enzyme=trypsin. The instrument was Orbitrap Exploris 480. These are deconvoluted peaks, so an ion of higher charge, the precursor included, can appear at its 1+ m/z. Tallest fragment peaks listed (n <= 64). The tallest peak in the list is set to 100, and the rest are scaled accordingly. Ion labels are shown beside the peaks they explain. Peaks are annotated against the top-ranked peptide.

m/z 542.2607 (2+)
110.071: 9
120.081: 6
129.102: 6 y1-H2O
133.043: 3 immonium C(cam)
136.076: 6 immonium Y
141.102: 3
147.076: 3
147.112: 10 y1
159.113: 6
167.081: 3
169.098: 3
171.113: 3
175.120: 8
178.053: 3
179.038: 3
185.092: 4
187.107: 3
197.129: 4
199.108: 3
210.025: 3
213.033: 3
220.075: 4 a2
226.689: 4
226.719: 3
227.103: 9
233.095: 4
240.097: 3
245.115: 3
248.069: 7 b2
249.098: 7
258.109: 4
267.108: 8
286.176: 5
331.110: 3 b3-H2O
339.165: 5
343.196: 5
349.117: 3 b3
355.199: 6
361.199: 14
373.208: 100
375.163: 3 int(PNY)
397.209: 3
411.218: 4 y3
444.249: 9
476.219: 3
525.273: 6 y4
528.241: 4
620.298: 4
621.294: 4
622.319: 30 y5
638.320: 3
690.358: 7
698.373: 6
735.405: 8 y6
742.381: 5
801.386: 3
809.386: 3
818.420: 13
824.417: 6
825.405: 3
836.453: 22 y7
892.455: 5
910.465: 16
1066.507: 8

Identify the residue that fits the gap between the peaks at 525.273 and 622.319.
Spacing 97.046 -> proline (P), residue mass 97.053.

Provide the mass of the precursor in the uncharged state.
1082.507 Da, calculated as (m/z − 1.00728) × 2.

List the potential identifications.
SC(cam)TLPNYTK, confident, 99%